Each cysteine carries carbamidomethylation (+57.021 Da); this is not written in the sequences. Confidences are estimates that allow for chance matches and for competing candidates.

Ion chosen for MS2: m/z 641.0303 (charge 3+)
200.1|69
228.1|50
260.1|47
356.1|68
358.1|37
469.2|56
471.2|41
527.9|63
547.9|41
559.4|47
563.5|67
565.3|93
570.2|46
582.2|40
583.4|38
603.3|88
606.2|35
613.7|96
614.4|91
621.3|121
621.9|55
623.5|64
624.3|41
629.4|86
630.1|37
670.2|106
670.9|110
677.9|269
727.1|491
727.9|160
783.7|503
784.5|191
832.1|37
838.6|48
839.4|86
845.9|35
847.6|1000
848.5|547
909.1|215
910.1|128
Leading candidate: NLQLLLTAGIGSDHIDLK
Assignment confidence: probable, 90%
Alternative assignments: n/a
Mods: none; Elemental formula: C85H145N23O27; Calculated mass: 1920.0680 Da; Precursor error: +0.5 ppm; Share of listed intensity explained: 53%; Measured neutral mass: 1920.069 Da; Residues the ladder does not order: G9-G11, S12-D16, L17-K18
Fragment assignments:
200.1|69 [a2]
228.1|50 [b2]
260.1|47 [y2]
356.1|68 [b3]
358.1|37 [unknown]
469.2|56 [b4]
471.2|41 [unknown]
527.9|63 [y10^2]
547.9|41 [b11^2]
559.4|47 [unknown]
563.5|67 [y11^2]
565.3|93 [b5-NH3 or y16^3]
570.2|46 [unknown]
582.2|40 [unknown]
583.4|38 [unknown]
603.3|88 [y17^3]
606.2|35 [unknown]
613.7|96 [y12^2]
614.4|91 [unknown]
621.3|121 [unknown]
621.9|55 [unknown]
623.5|64 [unknown]
624.3|41 [unknown]
629.4|86 [unknown]
630.1|37 [unknown]
670.2|106 [y13^2]
670.9|110 [unknown]
677.9|269 [unknown]
727.1|491 [y14^2]
727.9|160 [unknown]
783.7|503 [y15^2]
784.5|191 [unknown]
832.1|37 [unknown]
838.6|48 [y16-H2O^2]
839.4|86 [unknown]
845.9|35 [unknown]
847.6|1000 [y16^2]
848.5|547 [unknown]
909.1|215 [unknown]
910.1|128 [unknown]

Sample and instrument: Proteins were cut into peptides with trypsin. Fragmentation method: CID. MS2 resolution: low (0.5 m/z tolerance).